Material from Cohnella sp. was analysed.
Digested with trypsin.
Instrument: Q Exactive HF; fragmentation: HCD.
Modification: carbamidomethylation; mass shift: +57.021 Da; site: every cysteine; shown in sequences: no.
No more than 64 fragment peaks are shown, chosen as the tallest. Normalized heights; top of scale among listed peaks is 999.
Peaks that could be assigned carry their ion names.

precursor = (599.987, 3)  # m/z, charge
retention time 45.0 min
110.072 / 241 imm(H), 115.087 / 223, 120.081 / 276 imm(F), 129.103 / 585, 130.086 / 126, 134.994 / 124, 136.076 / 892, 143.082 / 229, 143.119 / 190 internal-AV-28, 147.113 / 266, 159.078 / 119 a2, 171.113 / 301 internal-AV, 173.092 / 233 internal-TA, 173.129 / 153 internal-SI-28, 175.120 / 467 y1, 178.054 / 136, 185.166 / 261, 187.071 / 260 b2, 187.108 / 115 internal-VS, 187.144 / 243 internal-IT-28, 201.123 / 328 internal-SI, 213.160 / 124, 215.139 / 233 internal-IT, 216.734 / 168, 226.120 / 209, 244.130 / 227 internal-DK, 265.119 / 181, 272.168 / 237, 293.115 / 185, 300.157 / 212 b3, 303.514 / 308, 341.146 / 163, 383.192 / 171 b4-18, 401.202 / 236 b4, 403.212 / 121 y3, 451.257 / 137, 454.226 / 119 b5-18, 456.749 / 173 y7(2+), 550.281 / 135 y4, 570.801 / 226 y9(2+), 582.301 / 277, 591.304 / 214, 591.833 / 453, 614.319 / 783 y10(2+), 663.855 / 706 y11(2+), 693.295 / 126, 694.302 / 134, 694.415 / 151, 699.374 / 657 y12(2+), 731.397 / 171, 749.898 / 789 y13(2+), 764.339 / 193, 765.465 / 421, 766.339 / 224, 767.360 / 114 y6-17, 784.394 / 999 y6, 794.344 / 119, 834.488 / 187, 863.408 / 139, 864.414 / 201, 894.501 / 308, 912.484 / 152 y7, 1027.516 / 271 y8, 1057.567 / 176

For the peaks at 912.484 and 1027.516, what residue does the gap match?
The two peaks differ by 115.032; this matches aspartate (D), residue mass 115.027.

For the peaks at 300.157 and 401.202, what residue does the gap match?
The separation is 101.045, consistent with threonine (T) at residue mass 101.048.

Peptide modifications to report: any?
No modifications to list.

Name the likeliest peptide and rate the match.
ADITAVSIDKPHFMPR
ID confidence: 0.99
Other candidates: nothing close

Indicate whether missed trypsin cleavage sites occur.
It has none.

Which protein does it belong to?
5-methylthioadenosine/S-adenosylhomocysteine deaminase (mtaD, A0ABT6TFB0, Cohnella hashimotonis), residues 366 to 381.

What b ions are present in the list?
b2, b3 and b4.

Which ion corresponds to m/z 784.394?
It is y6 at m/z 784.394: the last 6 residues (PHFMPR), charge 1+.